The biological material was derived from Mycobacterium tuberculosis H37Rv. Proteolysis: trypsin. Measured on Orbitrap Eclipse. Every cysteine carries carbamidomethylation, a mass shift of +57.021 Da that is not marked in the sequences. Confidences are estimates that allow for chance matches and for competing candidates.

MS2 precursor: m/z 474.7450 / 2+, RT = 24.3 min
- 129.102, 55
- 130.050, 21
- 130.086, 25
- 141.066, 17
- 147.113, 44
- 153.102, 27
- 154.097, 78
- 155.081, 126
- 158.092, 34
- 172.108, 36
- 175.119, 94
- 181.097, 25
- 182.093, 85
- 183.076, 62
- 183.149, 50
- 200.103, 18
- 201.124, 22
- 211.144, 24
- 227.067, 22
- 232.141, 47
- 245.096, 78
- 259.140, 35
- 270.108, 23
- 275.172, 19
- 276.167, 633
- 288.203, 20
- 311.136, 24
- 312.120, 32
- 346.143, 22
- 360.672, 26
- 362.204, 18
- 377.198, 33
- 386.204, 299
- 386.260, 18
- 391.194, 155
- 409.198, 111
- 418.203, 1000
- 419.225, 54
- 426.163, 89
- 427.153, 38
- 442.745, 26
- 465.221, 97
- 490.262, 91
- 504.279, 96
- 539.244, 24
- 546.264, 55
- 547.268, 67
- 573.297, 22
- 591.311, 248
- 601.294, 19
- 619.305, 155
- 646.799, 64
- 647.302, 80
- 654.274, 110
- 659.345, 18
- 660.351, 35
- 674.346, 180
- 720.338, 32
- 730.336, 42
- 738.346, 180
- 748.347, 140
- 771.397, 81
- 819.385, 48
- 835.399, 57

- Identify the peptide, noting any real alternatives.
  * LPM[Oxidation]TAGSGAK: 99%

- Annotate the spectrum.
    147.113 y1
  275.172 y3
  362.204 y4
  419.225 y5
  490.262 y6
  591.311 y7
  738.346 y8
  835.399 y9
  418.203 y9^2+
  211.144 b2
  129.102 y1-H2O
  130.086 y1-NH3
  201.124 y2-NH3
  573.297 y7-H2O
  674.346 y8-CH4SO
  720.338 y8-H2O
  360.672 y8-H2O^2+
  771.397 y9-CH4SO
  386.204 y9-CH4SO^2+
  409.198 y9-H2O^2+
  183.149 a2
  442.745 precursor-CH4SO^2+
  346.143 int PM[Oxidation]T
Looks chimeric with: QAEDIDTR, charge 2, m/z 474.23; its peaks: y1 175.119, b2 200.103, y2 276.167, y3 391.194, y4 504.279, y5 619.305, y6 748.347, y7 819.385